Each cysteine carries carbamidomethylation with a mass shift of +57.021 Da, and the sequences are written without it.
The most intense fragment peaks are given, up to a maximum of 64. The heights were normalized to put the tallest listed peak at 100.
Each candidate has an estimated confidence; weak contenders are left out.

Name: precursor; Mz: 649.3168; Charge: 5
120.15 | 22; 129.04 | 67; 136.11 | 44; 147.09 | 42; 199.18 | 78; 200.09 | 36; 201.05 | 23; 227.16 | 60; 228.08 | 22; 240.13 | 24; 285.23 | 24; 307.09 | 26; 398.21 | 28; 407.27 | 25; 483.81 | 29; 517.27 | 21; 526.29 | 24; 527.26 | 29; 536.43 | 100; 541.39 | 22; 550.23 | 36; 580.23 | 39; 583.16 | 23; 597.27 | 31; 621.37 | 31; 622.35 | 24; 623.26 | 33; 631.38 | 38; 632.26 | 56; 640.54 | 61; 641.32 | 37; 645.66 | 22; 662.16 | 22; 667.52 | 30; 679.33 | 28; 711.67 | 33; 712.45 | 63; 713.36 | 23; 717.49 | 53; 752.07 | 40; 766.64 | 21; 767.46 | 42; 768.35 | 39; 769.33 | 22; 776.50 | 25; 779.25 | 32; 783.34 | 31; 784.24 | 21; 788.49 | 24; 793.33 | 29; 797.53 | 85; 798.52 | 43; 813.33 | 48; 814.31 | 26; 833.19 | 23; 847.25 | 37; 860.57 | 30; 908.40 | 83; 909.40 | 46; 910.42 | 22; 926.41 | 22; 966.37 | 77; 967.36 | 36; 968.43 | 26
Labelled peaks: 147.09: y1 +K; 307.09: y2 +C; 623.26: y5 +CGV; 966.37: y8 +PFV; 483.81: y8^2; 398.21: b3 +IFH; 526.29: b4 +Q; 597.27: b5 +A; 813.33: b7 +TD; 407.27: b7^2; 926.41: b8 +L; 717.49: b12^2; 797.53: b13^2 +C; 847.25: b14^2 +V; 631.38: b16^3 +QA; 129.04: y1-H2O; 788.49: b13-H2O^2; 645.66: precursor-H2O^5; 120.15: immonium F; 814.31: b7 M+1; 967.36: y8 M+1
Best hit: IFHQATDLLEHQCVQAEQKPFVCGVCK (secure, 99%)
Mods: only the fixed ones
Formula: C141H220N40O42S3
Error: +0.2 ppm
Matched intensity: 34%
Measured neutral mass: 3241.548 Da
Order not fixed by the main ion series: I1-H3, T6-D7, L9-Q12, Q15-A16, E17-K19, P20-V22, C23-V25

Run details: The sample is from Mus musculus. Sample conditions: material: foetal testis; time: embryonic day 16.5; genotype: Spocd1 HA-tagged (Spocd1HA/+); treatment: benzonase; extract: anti-HA immunoprecipitation. Digest: trypsin. Precursors were fragmented using HCD; instrument: Orbitrap Fusion Lumos. Fragments were measured at unit resolution, so match them within 0.5 m/z.